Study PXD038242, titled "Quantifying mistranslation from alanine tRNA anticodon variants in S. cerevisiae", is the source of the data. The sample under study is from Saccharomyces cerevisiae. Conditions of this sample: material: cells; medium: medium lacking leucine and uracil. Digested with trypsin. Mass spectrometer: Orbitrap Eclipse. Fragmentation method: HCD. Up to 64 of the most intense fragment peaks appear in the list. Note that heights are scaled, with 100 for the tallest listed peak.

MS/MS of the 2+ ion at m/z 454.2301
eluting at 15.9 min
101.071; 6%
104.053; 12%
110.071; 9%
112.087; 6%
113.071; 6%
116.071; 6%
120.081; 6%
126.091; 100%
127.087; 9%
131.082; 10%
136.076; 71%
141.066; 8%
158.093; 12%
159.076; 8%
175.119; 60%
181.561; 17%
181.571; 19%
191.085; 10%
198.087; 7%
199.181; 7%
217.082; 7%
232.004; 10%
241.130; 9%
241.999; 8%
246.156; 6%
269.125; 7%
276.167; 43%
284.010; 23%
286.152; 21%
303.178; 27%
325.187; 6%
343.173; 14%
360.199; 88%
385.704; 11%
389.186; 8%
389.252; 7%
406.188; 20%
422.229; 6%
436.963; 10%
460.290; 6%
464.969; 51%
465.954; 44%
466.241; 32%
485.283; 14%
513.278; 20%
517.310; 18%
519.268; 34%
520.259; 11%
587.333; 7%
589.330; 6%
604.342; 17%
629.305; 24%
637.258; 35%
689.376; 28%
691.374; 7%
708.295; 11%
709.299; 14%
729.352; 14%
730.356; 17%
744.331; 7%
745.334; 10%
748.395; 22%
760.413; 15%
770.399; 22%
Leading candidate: M(+15.99)AK(+42.01)LC(+57.02)AR
Est. probability: 99%
Calculated monoisotopic mass: 906.4415 Da
Error: +4.5 ppm
Share of listed intensity explained: 27%
Bonds covered: 6 of 6
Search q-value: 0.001
Source protein: DNA-directed RNA polymerase III subunit RPC1 (RPO31, P04051)
Organism: Saccharomyces cerevisiae
Precursor neutral mass: 906.446 Da
Order taken from the database: none
Identified fragments: 126.091 (immonium K(ac)-NH3), 175.119 (y1), 519.268 (y4), 689.376 (y5), 406.188 (y3), 760.413 (y6), 158.093 (y1-NH3), 104.053 (immonium M), 191.085 (a2), 389.186 (b3), 112.087 (immonium R-NH3), 325.187 (b3-CH4SO), 246.156 (y2), 422.229 (prec-CH4SO++)